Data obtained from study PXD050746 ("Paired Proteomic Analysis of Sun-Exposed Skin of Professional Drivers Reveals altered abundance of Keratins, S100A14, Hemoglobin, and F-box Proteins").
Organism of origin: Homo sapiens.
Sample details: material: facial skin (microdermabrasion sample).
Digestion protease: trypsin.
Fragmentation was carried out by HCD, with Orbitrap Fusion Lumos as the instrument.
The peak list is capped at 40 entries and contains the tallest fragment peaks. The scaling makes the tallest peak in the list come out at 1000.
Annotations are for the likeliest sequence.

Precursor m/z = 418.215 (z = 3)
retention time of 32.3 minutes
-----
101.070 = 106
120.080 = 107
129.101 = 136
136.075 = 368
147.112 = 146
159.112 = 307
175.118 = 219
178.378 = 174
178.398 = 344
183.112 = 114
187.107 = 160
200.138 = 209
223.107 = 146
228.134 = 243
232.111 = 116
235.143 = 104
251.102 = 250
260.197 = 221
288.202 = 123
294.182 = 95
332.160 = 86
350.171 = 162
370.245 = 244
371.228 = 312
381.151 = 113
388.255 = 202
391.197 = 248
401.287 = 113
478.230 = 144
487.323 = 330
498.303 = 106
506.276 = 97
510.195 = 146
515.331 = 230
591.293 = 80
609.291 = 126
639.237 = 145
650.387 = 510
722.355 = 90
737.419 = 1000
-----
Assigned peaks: y1 +R at 175.118; y2 +L at 288.202; y3 +L at 401.287; y4 +N at 515.331; b3 +NHE at 381.151; b4 +E at 510.195; b5 +E at 639.237; y4-NH3 at 498.303
Best match: NHEEEVNLLR
Estimated probability: 90%
Competing matches: nothing close
Modified residues: none
Chemical formula: C52H85N17O19
Matched intensity: 15%
From protein: Keratin, type I cytoskeletal 40 (KRT40, Q6A162)
Residues whose order the peaks leave open: N1-E3
Likely also present: VSYVQLK [z=2] - y1 at 147.112; b2 at 187.107; y2 at 260.197; b3 at 350.171; y3 at 388.255; y4 at 487.323; y5 at 650.387; y6 at 737.419